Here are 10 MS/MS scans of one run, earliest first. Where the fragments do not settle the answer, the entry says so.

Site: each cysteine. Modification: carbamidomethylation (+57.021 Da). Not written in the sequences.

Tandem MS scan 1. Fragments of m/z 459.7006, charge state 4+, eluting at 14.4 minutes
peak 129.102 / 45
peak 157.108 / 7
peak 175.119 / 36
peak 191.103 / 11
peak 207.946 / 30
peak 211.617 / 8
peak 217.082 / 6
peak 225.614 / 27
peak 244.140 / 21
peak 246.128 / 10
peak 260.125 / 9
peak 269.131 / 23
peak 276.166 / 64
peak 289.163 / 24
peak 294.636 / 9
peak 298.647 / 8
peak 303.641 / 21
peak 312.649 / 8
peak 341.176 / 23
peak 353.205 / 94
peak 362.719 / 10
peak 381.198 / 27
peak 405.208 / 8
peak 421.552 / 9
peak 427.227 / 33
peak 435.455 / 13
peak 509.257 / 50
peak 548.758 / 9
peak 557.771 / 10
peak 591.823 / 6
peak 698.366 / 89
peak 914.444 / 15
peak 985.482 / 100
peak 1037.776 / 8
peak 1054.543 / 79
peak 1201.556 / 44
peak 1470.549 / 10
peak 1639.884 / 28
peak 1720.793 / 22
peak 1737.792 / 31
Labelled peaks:
- y1+, 175.119
- y2+, 276.166
- y3+, 405.208
- y5+, 698.366
- y7+, 914.444
- y8+, 985.482
- y9++, 557.771
- y10+, 1201.556
- b2+, 244.140
- b3+, 381.198
- b3++, 191.103
- y1-H2O+, 157.108
- y5-NH3++, 341.176
- y9-H2O++, 548.758
- b4-H3PO4++, 225.614
- b5-H3PO4++, 269.131
- b6-H3PO4++, 312.649
- a3+, 353.205
- int SE, 217.082
Possible identities:
  RSHS[+79.9663]SSEASEHRETR (confidence 90%)
  RSHSS[+79.9663]SEASEHRETR (confidence 5%)
Precursor mass error: +1.4 ppm; Explained intensity: 57%; From protein: AHNAK nucleoprotein 2 (Ahnak2, A0A7N9VR94); Location: 269-283; Order taken from the database: R1-S2, S4-S5, S9-E10, H11-R12

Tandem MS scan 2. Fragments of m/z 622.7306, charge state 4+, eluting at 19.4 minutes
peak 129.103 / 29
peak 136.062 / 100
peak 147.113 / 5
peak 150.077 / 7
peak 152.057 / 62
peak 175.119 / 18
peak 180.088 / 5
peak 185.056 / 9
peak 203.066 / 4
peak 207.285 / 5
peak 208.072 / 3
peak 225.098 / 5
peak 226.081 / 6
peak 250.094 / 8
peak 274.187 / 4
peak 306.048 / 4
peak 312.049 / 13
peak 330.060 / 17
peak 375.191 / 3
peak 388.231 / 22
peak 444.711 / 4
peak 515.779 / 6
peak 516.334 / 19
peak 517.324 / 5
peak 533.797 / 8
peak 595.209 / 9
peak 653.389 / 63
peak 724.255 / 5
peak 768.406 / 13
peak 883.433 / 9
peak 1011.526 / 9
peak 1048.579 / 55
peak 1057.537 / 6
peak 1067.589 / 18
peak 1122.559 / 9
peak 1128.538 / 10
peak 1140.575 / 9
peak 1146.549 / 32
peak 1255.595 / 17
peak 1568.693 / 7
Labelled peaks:
- y1+, 175.119
- y2+, 274.187
- y3+, 388.231
- y4+, 516.334
- y5+, 653.389
- y6+, 768.406
- y7+, 883.433
- y8+, 1011.526
- y9+, 1140.575
- y10+, 1255.595
- y9-H2O+, 1122.559
- y13-H3PO4+, 1568.693
- b6-H3PO4+, 595.209
- b7-H3PO4+, 724.255
- a2+, 203.066
Possible identities:
  DDSHS[+79.9663]AEDS[+79.9663]EDEKDDHKNVR (confidence 55%)
  DDS[+79.9663]HSAEDS[+79.9663]EDEKDDHKNVR (confidence 45%)
From protein: Nuclear ubiquitous casein and cyclin-dependent kinase substrate 1 (Nucks1, Q80XU3); Location: 71-90

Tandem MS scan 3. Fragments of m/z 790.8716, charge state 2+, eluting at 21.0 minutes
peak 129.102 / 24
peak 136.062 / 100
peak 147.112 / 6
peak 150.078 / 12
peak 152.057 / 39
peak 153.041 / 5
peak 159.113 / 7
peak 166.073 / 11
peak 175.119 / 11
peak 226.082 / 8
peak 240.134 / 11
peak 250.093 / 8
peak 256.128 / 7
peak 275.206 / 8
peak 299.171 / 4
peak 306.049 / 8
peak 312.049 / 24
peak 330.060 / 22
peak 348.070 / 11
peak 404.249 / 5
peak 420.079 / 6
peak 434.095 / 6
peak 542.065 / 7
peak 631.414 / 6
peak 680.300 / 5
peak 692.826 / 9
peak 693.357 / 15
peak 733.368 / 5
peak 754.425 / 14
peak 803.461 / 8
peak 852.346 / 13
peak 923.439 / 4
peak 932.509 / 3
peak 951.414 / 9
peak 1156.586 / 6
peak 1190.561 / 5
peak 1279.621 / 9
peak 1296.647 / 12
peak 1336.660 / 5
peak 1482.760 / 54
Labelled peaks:
- y1+, 147.112
- y2+, 275.206
- y3+, 404.249
- y5+, 631.414
- y7+, 803.461
- y8+, 932.509
- y10+, 1156.586
- y1-H2O+, 129.102
- y12-H2O+, 1296.647
- b3-H3PO4+, 256.128
- b7-H3PO4+, 680.300
- b9-H3PO4+, 852.346
- b10-H3PO4+, 951.414
- b13-H3PO4+, 1336.660
Possible identities:
  S[+79.9663]VSASHEGDVKEKK (confidence 80%)
  SVS[+79.9663]ASHEGDVKEKK (confidence 15%)
From protein: Delta(14)-sterol reductase LBR (Lbr, Q3U9G9); Location: 101-114

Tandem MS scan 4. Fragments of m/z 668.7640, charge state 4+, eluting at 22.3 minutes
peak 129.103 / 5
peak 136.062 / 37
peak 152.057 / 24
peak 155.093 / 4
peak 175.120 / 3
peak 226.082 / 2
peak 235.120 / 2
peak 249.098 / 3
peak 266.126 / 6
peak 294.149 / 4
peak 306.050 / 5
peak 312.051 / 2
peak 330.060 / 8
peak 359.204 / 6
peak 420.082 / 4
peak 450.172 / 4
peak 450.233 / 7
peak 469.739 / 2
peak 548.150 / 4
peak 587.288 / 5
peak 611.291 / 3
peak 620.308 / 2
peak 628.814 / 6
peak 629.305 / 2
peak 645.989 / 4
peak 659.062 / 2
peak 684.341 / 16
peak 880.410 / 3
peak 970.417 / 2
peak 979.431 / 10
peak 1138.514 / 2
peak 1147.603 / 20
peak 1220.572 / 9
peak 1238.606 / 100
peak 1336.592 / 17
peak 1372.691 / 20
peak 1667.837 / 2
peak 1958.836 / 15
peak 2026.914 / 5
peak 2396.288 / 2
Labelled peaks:
- y1+, 175.120
- y4+, 450.233
- y5+, 587.288
- y5++, 294.149
- y6+, 684.341
- y12+, 1372.691
- b2+, 266.126
- b4+, 548.150
- y18-H3PO4+, 2026.914
- b2-NH3+, 249.098
- b4-H3PO4+, 450.172
Possible identities:
  HQS[+79.9663]DPS[+79.9663]EDEDERSTSKPHSTSR (confidence 55%)
  HQS[+79.9663]DPSEDEDERSTS[+79.9663]KPHSTSR (confidence 25%)

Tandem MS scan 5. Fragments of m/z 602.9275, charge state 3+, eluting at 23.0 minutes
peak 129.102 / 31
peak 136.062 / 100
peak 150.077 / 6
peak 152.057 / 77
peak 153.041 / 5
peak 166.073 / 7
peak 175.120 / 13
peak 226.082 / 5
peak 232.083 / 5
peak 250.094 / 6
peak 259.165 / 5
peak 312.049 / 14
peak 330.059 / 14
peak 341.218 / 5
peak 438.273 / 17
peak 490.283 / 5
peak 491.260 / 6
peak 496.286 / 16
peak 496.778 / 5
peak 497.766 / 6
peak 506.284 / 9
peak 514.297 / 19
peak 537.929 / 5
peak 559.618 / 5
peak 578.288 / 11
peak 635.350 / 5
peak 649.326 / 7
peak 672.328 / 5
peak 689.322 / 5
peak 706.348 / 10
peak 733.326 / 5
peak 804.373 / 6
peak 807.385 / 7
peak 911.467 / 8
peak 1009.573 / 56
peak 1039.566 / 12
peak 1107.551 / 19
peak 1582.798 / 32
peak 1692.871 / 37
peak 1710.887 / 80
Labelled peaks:
- y1+, 175.120
- y5+, 491.260
- y6+, 578.288
- y7+, 649.326
- y8+, 706.348
- y9+, 807.385
- y8-NH3+, 689.322
- y16-H3PO4++, 733.326
Possible identities:
  SRTGS[+79.9663]ESSQTGASATSGR (confidence 25%)
  SRTGSES[+79.9663]SQTGASATSGR (confidence 20%)
  S[+79.9663]RTGSESSQTGASATSGR (confidence 15%)
  SRTGSESS[+79.9663]QTGASATSGR (confidence 15%)

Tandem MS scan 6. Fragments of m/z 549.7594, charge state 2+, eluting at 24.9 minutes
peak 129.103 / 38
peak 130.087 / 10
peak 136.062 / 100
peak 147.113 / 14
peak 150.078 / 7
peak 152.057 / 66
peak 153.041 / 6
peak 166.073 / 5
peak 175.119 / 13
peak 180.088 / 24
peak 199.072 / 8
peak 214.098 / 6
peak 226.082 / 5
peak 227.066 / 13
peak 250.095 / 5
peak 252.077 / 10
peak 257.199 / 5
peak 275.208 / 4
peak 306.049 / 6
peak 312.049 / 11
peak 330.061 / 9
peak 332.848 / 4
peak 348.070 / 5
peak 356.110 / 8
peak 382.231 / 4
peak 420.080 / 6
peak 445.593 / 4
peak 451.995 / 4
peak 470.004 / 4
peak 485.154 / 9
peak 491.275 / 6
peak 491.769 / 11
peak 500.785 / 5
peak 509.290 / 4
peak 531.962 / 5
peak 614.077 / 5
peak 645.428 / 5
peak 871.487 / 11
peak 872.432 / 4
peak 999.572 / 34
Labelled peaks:
- y1+, 147.113
- y2+, 275.208
- y5+, 645.428
- y1-H2O+, 129.103
- y1-NH3+, 130.087
- y2-H2O+, 257.199
- y7-H2O+, 871.487
- b2-H3PO4+, 227.066
- b3-H3PO4+, 356.110
- b4-H3PO4+, 485.154
Possible identities:
  [+42.0106]-S[+79.9663]DEEIKKK (confidence 90%)
Precursor mass error: +3.3 ppm; Explained intensity: 23%; From protein: BRCA1-associated protein (Brap, Q99MP8); Location: 32-39; Order taken from the database: S1-E3, E4-K6

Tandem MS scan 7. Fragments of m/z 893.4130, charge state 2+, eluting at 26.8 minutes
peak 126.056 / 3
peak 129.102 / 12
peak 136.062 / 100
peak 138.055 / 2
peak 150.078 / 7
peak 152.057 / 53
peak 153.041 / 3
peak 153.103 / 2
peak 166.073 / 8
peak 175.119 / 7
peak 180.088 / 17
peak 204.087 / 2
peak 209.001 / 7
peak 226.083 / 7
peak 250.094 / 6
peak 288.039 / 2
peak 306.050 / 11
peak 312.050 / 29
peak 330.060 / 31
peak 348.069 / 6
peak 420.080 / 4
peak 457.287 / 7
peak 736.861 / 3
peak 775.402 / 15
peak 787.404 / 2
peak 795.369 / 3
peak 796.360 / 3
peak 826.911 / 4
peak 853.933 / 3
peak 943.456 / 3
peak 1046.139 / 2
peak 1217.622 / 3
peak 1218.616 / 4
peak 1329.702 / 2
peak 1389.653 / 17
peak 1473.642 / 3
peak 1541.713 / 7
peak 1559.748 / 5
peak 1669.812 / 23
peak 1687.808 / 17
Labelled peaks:
- y4+, 457.287
- y8+, 775.402
- y12+, 1217.622
- y14+, 1389.653
- y1-H2O+, 129.102
- y15-H3PO4++, 736.861
- y16-H3PO4+, 1559.748
- b16-H3PO4+, 1541.713
- y12+ iso1, 1218.616
Possible identities:
  KST[+79.9663]GDSQNLGSSSPGRK (confidence 75%)
  KS[+79.9663]TGDSQNLGSSSPGRK (confidence 10%)
From protein: Growth arrest-specific protein 7 (Gas7, Q60780); Location: 96-112

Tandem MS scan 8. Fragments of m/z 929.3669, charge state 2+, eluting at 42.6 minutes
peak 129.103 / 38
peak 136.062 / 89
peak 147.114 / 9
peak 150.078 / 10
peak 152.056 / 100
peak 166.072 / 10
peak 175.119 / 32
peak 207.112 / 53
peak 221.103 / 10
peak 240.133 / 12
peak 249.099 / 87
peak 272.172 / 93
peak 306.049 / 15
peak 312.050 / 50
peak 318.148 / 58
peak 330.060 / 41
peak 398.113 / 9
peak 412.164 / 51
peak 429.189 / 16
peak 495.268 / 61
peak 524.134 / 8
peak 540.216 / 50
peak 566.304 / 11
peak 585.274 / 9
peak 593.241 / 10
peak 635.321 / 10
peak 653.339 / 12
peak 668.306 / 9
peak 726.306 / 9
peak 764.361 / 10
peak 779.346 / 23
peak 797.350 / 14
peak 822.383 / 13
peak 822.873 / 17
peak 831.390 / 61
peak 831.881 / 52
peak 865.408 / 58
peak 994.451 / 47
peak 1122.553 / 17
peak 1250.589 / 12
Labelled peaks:
- y1+, 175.119
- y2+, 272.172
- y5+, 593.241
- b2+, 249.099
- b3+, 412.164
- b4+, 540.216
- b5+, 668.306
- b6+, 797.350
- y5-H3PO4+, 495.268
- y6-H3PO4+, 566.304
- y7-H3PO4+, 653.339
- b6-H2O+, 779.346
- a2+, 221.103
- int HYQ, 429.189
Possible identities:
  [-17.0265]-QHYQKET[+79.9663]ESAPGS[+79.9663]PR (confidence 95%)
Precursor mass error: +3.3 ppm; Explained intensity: 37%; From protein: La-related protein 1 (Larp1, Q6ZQ58); Location: 486-500; Order taken from the database: Q1-H2, T7-A10, P11-S13

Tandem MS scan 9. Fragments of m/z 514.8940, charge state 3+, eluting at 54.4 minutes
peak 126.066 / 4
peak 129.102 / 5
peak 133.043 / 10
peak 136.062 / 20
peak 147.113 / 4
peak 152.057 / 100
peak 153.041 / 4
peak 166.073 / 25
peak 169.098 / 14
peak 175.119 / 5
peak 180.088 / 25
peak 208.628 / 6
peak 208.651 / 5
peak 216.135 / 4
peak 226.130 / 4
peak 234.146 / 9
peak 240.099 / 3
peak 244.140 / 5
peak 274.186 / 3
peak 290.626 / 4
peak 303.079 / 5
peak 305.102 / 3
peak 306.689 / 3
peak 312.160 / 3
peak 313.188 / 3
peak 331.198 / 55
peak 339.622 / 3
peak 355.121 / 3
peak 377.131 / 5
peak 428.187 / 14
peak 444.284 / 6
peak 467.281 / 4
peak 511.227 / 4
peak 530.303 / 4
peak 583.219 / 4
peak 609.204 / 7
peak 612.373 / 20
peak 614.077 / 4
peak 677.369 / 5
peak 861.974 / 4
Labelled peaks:
- y1+, 147.113
- y2+, 234.146
- y3+, 331.198
- y4+, 444.284
- y6+, 612.373
- y6++, 306.689
- b2+, 244.140
- y1-H2O+, 129.102
- y2-H2O+, 216.135
- y3-H2O+, 313.188
- b2-H2O+, 226.130
- b4-H3PO4+, 428.187
- b5-H2O+, 609.204
- immonium C(cam), 133.043
Possible identities:
  RSS[+79.9663]DTCGSPALPSK (confidence 65%)
  RS[+79.9663]SDTCGSPALPSK (confidence 25%)
  RSSDTCGS[+79.9663]PALPSK (confidence 10%)
From protein: Amyloid beta A4 precursor protein-binding family B member 1-interacting protein (Apbb1ip, Q8R5A3); Location: 530-543

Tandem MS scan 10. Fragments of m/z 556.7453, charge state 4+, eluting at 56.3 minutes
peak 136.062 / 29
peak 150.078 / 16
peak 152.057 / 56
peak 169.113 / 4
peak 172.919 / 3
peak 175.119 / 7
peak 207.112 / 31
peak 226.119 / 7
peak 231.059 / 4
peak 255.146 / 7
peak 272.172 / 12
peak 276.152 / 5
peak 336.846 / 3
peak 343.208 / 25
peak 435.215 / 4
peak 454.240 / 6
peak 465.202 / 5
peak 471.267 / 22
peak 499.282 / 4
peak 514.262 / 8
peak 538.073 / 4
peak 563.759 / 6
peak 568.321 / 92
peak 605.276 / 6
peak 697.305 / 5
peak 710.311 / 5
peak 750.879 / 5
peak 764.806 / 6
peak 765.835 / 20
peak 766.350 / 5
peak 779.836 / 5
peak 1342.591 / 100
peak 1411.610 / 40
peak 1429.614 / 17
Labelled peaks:
- y1+, 175.119
- y2+, 272.172
- y3+, 343.208
- y4+, 471.267
- y5+, 568.321
- b4+, 514.262
- y2-NH3+, 255.146
- y4-NH3+, 454.240
- y5-NH3++, 276.152
- b9-H3PO4++, 563.759
- b11-H3PO4+, 1342.591
- b12-H3PO4+, 1429.614
- b13-H3PO4++, 779.836
- int PQ, 226.119
Possible identities:
  RLEDS[+79.9663]EREETDSEPQAPR (confidence 90%)
  RLEDSEREET[+79.9663]DSEPQAPR (confidence 5%)
Precursor mass error: +3.6 ppm; Explained intensity: 56%; From protein: Battenin (Cln3, Q61124); Location: 10-27; Order taken from the database: R1-D4, S5-E13

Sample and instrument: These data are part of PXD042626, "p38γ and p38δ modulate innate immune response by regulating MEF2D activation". The sample originates from Mus musculus. The study asks which substrates the alternative p38 kinases p38γ and p38δ phosphorylate in LPS-stimulated macrophages, using mice expressing kinase-inactive p38γ and lacking p38δ (KIKO), double knockout mice and wild type. Peritoneal macrophages, unstimulated or LPS-stimulated, were compared by phosphoproteomics in triplicate. For digestion, trypsin was used. Acquired on Q Exactive HF.